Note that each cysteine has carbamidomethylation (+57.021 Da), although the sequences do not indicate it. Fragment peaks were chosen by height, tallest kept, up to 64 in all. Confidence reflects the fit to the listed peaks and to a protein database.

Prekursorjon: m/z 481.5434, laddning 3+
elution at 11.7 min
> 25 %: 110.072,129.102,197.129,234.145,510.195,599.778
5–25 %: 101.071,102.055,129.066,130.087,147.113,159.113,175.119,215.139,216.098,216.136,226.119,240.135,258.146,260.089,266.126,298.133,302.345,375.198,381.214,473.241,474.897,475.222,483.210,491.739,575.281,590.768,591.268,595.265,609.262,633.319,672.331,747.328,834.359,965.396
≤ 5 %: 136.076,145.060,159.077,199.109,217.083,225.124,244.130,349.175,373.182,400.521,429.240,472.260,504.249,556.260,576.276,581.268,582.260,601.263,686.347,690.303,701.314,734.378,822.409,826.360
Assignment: HQEDVSGDAENNK
Match confidence: 99%
Modified residues: none; Elemental formula: C56H87N19O26; Mass error: +1.0 ppm; Explained intensity: 45%; Bond coverage: 9 of 12; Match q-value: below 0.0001; Neutral mass: 1441.608 Da
Ions assigned: immonium Q 101.071, immonium E 102.055, immonium H 110.072, y1-H2O 129.102, y1-NH3 130.087, y1 147.113, y2-NH3 244.130, int SGD 260.089, b2 266.126, y3 375.198, y4 504.249, b4 510.195, y5 575.281, a5 581.268, b5 609.262, y6 690.303, y7 747.328, y8 834.359

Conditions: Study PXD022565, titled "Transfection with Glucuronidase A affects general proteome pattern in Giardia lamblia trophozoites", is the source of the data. Organism: Giardia duodenalis assemblage B. Sample details: strain: WBC6; material: trophozoites; genotype: wild type (untransfected); medium: modified TYI-S-33. The proteins were cleaved with trypsin. MS instrument: Q Exactive HF | fragmentation: HCD.